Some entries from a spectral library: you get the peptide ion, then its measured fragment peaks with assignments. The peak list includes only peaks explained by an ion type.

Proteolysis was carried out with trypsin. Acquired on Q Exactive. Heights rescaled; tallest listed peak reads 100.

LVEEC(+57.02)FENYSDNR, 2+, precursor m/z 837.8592
MZ=120.081|INT=12.0 immonium F
MZ=133.043|INT=10.4 immonium C(cam)
MZ=175.119|INT=11.0 y(1)+
MZ=185.165|INT=69.6 a(2)+
MZ=213.160|INT=42.2 b(2)+
MZ=231.098|INT=5.4 internal EE-CO
MZ=241.083|INT=7.9 internal EE-H2O
MZ=259.093|INT=11.0 internal EE
MZ=277.119|INT=7.2 internal FE
MZ=289.162|INT=75.9 y(2)+
MZ=290.082|INT=6.4 internal EC(+57.02)
MZ=342.204|INT=10.5 b(3)+
MZ=401.114|INT=21.0 internal EEC(+57.02)-H2O
MZ=419.125|INT=5.4 internal EEC(+57.02)
MZ=437.149|INT=8.7 internal EC(+57.02)F
MZ=491.221|INT=25.9 y(4)+
MZ=654.285|INT=26.6 y(5)+
MZ=751.302|INT=14.3 y(6)-NH3+
MZ=768.327|INT=69.4 y(6)+
MZ=879.361|INT=10.9 y(7)-H2O+
MZ=880.350|INT=13.8 y(7)-NH3+
MZ=897.370|INT=72.1 y(7)+
MZ=1044.442|INT=100.0 y(8)+
MZ=1187.444|INT=6.5 y(9)-NH3+
MZ=1204.471|INT=82.2 y(9)+
MZ=1333.511|INT=40.0 y(10)+
MZ=1444.539|INT=13.6 y(11)-H2O+
MZ=1462.556|INT=94.9 y(11)+
Chance of being right: 0.99

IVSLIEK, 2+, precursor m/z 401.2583
MZ=72.082|INT=21.3 immonium V
MZ=84.082|INT=6.5 immonium K-NH3
MZ=86.097|INT=100.0 immonium L/I
MZ=129.103|INT=7.8 y(1)-H2O+
MZ=130.087|INT=3.5 y(1)-NH3+
MZ=147.113|INT=8.4 y(1)+
MZ=173.129|INT=3.3 internal SL-CO
MZ=185.165|INT=28.7 a(2)+
MZ=201.124|INT=9.6 internal SL
MZ=213.160|INT=5.4 b(2)+
MZ=215.139|INT=1.5 internal IE-CO
MZ=243.134|INT=3.4 internal IE
MZ=258.145|INT=11.4 y(2)-H2O+
MZ=276.156|INT=11.4 y(2)+
MZ=282.182|INT=5.5 b(3)-H2O+
MZ=300.192|INT=2.5 b(3)+
MZ=314.208|INT=5.3 internal SLI
MZ=389.240|INT=9.5 y(3)+
MZ=443.253|INT=1.7 internal SLIE
MZ=502.326|INT=2.3 y(4)+
MZ=589.357|INT=22.5 y(5)+
MZ=688.425|INT=7.7 y(6)+
Chance of being right: 0.99

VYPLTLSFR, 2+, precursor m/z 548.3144
MZ=86.097|INT=19.6 immonium L/I
MZ=120.081|INT=3.9 immonium F
MZ=136.076|INT=43.6 immonium Y
MZ=158.093|INT=3.0 y(1)-NH3+
MZ=175.119|INT=6.5 y(1)+
MZ=183.149|INT=29.3 internal PL-CO
MZ=187.145|INT=1.6 internal LT-CO
MZ=201.124|INT=1.1 internal LS
MZ=211.145|INT=11.2 internal PL
MZ=215.139|INT=2.3 internal LT
MZ=235.144|INT=30.6 a(2)+
MZ=263.139|INT=4.2 b(2)+
MZ=294.182|INT=3.0 internal PLT-H2O
MZ=312.192|INT=5.9 internal PLT
MZ=322.188|INT=1.0 y(2)+
MZ=392.193|INT=4.1 y(3)-NH3+
MZ=409.219|INT=7.0 y(3)+
MZ=522.304|INT=13.8 y(4)+
MZ=605.341|INT=2.3 y(5)-H2O+
MZ=606.329|INT=1.4 y(5)-NH3+
MZ=623.352|INT=70.9 y(5)+
MZ=718.424|INT=9.9 y(6)-H2O+
MZ=736.438|INT=38.8 y(6)+
MZ=815.482|INT=16.2 y(7)-H2O+
MZ=816.467|INT=3.3 y(7)-NH3+
MZ=833.490|INT=100.0 y(7)+
Chance of being right: 0.99